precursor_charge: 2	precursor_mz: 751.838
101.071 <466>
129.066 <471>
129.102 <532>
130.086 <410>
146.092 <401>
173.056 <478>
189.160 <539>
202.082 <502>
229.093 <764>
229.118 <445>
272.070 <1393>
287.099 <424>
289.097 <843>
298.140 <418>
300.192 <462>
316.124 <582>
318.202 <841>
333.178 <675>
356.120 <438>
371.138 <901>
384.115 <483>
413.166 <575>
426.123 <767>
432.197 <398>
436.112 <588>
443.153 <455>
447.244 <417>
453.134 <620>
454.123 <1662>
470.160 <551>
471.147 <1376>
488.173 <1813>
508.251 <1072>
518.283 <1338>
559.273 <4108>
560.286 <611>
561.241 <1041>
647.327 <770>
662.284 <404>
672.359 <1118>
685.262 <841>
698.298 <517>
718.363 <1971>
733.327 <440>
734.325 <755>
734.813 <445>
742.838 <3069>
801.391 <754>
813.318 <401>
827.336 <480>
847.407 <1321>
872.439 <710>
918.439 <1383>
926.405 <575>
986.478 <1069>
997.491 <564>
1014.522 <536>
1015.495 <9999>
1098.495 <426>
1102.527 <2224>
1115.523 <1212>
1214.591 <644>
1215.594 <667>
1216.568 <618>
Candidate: QC[Carbamidomethyl]VENAELPEGEK
Match confidence: 0.90
Calculated mass: 1501.6719 Da
Bonds covered: 7 of 12
From protein: 26S proteasome non-ATPase regulatory subunit 1 (PSMD1, Q5F418)
Position in protein: 111-123
Taxon: Gallus gallus
Observed mass: 1501.661 Da
Order not fixed by the main ion series: Q1-C2, A6-E7, P9-E10, G11-K13
Explained peaks:
y3: 333.18
y5: 559.27
y6: 672.36
y8: 872.44
y9: 986.48
y10: 1115.52
y11: 1214.59
b2: 289.10
y1-H2O: 129.10
y1-NH3: 130.09
y10-NH3: 1098.50
b2-NH3: 272.07
b3-NH3: 371.14
b6-NH3: 685.26
b7-H2O: 813.32
b8-H2O: 926.41
a1: 101.07
precursor-H2O++: 742.84
internal PEGE: 413.17
y11 iso1: 1215.59

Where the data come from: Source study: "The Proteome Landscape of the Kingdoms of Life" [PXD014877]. Conditions of this sample: organism: Gallus gallus; fraction: high-pH fraction 7. Proteolytic enzyme: trypsin. Instrument: Q Exactive; fragmentation: HCD.